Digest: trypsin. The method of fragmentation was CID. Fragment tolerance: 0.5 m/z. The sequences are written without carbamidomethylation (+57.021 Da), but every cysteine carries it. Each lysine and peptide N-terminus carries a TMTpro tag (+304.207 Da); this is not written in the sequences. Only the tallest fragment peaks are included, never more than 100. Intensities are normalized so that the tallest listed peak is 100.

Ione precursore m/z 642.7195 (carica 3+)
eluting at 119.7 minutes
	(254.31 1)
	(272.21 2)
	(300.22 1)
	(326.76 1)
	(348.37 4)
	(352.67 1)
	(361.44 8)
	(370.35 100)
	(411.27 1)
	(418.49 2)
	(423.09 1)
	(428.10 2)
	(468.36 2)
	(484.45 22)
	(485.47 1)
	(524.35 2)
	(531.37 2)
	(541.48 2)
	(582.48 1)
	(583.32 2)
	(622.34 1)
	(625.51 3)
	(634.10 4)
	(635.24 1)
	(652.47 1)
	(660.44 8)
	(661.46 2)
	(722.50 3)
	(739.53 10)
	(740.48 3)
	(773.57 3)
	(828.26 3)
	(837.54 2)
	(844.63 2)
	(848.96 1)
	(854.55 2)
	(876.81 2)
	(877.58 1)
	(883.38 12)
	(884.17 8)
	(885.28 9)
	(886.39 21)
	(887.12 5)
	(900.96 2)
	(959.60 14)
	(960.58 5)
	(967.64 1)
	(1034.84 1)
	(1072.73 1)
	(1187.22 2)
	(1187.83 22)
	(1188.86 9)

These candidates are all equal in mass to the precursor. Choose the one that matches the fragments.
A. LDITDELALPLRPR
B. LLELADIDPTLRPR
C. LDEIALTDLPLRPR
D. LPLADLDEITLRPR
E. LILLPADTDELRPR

LLELADIDPTLRPR, labeled B.

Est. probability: 0.99
Peak identities: 272.21 is y2; 370.35 is y6^2; 484.45 is y8^2; 524.35 is y4-NH3; 531.37 is b2; 660.44 is b3; 661.46 is b3 iso1; 722.50 is y6-NH3; 739.53 is y6; 740.48 is y6 iso1; 773.57 is b4; 828.26 is b12^2; 854.55 is y7; 959.60 is b6; 960.58 is b6 iso1; 967.64 is y8; 1072.73 is b7; 1187.83 is b8; 1188.86 is b8 iso1